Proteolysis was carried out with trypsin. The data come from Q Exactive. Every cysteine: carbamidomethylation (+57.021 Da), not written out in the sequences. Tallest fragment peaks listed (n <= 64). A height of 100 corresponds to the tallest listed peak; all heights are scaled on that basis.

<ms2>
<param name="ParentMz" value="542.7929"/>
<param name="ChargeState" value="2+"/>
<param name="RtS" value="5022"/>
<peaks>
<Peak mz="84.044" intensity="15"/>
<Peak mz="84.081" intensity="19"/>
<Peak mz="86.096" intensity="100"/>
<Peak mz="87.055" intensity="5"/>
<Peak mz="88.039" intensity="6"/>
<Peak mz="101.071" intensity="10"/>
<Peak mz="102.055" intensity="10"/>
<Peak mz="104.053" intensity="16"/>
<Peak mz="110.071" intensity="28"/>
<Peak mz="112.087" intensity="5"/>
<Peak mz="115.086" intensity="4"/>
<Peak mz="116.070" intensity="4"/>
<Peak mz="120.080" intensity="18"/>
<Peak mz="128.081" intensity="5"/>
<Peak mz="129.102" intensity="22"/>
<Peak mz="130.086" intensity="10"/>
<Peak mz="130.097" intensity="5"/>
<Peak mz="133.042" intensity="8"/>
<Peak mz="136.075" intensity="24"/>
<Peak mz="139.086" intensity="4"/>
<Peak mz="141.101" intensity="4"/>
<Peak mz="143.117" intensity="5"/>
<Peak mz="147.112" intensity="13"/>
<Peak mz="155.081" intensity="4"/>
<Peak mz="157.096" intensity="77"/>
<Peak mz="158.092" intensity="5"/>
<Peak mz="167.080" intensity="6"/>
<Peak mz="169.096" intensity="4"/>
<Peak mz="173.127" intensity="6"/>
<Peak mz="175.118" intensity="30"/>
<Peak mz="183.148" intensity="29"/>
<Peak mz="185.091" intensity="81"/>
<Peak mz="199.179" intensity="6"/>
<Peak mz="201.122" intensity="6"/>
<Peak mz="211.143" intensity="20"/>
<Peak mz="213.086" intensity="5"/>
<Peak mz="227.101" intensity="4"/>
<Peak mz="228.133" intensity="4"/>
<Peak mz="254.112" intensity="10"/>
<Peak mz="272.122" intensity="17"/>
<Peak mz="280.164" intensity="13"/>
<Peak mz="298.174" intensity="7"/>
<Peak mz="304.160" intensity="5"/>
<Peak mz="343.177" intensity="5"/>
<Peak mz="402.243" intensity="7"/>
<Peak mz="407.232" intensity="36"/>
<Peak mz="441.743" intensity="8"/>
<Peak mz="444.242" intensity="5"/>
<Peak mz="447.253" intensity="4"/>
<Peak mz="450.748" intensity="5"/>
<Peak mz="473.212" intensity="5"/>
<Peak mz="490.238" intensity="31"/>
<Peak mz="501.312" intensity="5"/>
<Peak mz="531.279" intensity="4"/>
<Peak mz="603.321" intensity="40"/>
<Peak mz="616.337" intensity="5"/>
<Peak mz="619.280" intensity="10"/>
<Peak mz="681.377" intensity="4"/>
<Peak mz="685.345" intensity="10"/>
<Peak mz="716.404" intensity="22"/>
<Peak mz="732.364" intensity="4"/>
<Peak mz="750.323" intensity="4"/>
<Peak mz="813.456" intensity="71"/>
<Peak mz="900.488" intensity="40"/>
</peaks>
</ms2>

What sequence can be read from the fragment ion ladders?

The precursor is at m/z 542.7929, its charge is 2+, and its neutral mass is 1083.571 Da.

y ladder from the C-terminus, baseline water + proton = 19.018:
y1 175.118: +156.100 = R
y2 304.160: +129.042 = E
y3 490.238: +186.078 = W
y4 603.321: +113.083 = L/I
y5 716.404: +113.083 = L/I
y6 813.456: +97.052 = P
y7 900.488: +87.032 = S
Final y -> MH+: 184.09 = a mass that would fit P + S

Beginning at a proton (1.007), read the b ions from the N-terminus:
b2 185.091: +184.084 = a mass that would fit P + S
b3 272.122: +87.031 = S

What the steps support is (184.084 Da)SPLLWER; they leave the rest open. Mass does not tell L from I, so L stands for either.

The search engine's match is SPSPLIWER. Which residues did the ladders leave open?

- SP: calculated 184.085, observed 184.084
Whole peptide: calculated 1083.571 Da, measured 1083.571.

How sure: 0.99
Fragment ions: imm E-18 = 84.044, imm L/I = 86.096, imm E = 102.055, imm R-17 = 112.087, a2 = 157.096, y1-17 = 158.092, b2-18 = 167.080, y1 = 175.118, internal-PL-28 = 183.148, b2 = 185.091, internal-PL = 211.143, b3-18 = 254.112, b3 = 272.122, internal-SPL-18 = 280.164, internal-SPL = 298.174, y2 = 304.160, y6^2 = 407.232, y7-18^2 = 441.743, y7^2 = 450.748, y3-17 = 473.212, y3 = 490.238, y4 = 603.321, y5 = 716.404, y6 = 813.456, y7 = 900.488